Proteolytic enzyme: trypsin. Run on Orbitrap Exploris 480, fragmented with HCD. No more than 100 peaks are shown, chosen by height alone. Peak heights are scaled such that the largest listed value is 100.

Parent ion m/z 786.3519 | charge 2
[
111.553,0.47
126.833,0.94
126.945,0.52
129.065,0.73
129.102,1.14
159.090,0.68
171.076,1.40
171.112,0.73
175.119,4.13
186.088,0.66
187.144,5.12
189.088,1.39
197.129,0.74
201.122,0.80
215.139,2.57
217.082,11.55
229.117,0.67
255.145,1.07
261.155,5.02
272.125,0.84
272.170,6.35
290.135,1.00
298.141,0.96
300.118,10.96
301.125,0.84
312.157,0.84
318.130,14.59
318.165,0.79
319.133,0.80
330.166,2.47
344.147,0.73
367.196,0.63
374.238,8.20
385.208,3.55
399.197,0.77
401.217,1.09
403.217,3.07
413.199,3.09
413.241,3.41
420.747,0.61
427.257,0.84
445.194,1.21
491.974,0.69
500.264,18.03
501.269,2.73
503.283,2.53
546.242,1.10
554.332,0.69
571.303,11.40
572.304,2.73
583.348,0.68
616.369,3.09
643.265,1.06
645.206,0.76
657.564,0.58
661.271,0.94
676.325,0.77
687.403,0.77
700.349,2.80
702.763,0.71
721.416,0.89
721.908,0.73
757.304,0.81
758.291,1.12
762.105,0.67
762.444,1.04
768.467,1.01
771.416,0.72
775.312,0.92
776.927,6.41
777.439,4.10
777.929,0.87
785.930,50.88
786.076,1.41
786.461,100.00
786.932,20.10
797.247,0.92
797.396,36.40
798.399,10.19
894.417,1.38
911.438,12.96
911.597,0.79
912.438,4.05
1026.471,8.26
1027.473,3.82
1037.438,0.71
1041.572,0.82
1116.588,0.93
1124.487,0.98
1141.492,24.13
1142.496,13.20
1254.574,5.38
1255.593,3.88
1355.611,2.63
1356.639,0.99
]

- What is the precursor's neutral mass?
  Mass (neutral) 1570.689 Da, computed as (m/z − 1.00728) × 2.

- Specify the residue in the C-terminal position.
  Arginine, symbol R.

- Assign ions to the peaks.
  - 175.12: y1 +R
- 272.17: y2 +P
- 403.22: y3 +M
- 500.26: y4 +P
- 571.30: y5 +A
- 700.35: y6 +E
- 797.40: y7 +P
- 399.20: y7^2+
- 911.44: y8 +N
- 1026.47: y9 +D
- 1141.49: y10 +D
- 1254.57: y11 +I
- 1355.61: y12 +T
- 217.08: b2 +TD
- 318.13: b3 +T
- 546.24: b5 +ID
- 661.27: b6 +D
- 775.31: b7 +N
- 255.15: y2-NH3
- 894.42: y8-NH3
- 300.12: b3-H2O
- 413.20: b4-H2O
- 643.27: b6-H2O
- 757.30: b7-H2O
- 758.29: b7-NH3
- 189.09: a2
- 290.14: a3
- 187.14: internal-TI-CO
- 197.13: internal-TI-H2O
- 201.12: internal-ID-CO
- 215.14: internal-TI
- 229.12: internal-ID
- 298.14: internal-PEA
- 312.16: internal-DTI-H2O
- 330.17: internal-DTI
- 344.15: internal-IDD
- 445.19: internal-DTID
- 319.13: b3 M+1
- 501.27: y4 M+1
- 572.30: y5 M+1
- 798.40: y7 M+1
- 912.44: y8 M+1
- 1027.47: y9 M+1
- 1142.50: y10 M+1

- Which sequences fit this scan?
  TDTIDDNPEAPMPR
How sure: 0.99
Alternatives: -

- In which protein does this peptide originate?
  Biosynthetic peptidoglycan transglycosylase (mtgA, A1B4D5), residues 5 to 18.

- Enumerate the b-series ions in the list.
  b2, b3, b5, b6 and b7.